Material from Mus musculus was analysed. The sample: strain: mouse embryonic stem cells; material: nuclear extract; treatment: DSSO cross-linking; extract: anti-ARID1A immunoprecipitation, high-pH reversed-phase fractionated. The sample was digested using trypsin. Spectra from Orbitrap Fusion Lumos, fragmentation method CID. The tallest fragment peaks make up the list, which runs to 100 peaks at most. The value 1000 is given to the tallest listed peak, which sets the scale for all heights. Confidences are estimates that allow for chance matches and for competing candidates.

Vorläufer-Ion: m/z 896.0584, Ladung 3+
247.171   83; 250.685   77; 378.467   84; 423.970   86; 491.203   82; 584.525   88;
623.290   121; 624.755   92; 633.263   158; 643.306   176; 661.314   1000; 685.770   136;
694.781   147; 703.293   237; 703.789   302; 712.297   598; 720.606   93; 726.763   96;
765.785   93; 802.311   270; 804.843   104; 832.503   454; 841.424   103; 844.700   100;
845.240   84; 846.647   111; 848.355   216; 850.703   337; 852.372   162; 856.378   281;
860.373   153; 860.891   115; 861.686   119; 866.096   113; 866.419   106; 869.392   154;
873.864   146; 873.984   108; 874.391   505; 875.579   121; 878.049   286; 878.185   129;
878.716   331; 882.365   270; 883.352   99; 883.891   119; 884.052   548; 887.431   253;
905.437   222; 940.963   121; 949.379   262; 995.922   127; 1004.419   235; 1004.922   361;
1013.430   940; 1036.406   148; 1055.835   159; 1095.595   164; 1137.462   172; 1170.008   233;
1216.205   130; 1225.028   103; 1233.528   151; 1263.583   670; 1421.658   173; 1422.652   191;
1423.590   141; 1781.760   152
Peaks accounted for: y6 (661.314), y8 (905.437), y12 (1263.583), y14 (1421.658), b7 (802.311), b8 (949.379), b9 (1036.406), b10 (1137.462), b11(2+) (633.263), b13 (1423.590), b13(2+) (712.297), b19(2+) (1013.430), b23(2+) (1233.528), y6-H2O (643.306), y8-H2O (887.431), b11-NH3(2+) (624.755), b13-H2O(2+) (703.293), b13-NH3(2+) (703.789), b17-H2O(2+) (882.365), b19-H2O(2+) (1004.419), b19-NH3(2+) (1004.922), b23-NH3(2+) (1225.028), y14 iso1 (1422.652)
Interpretation: HDSYGNQFSTQGTPSSSPFPSQQTT
Estimated probability: 0.90
Chemical formula: C114H164N32O44; Monoisotopic mass: 2685.1579 Da; Mass error: -1.7 ppm; Explained intensity: 49%; Bond coverage: 9 of 24; Protein's organism: Mus musculus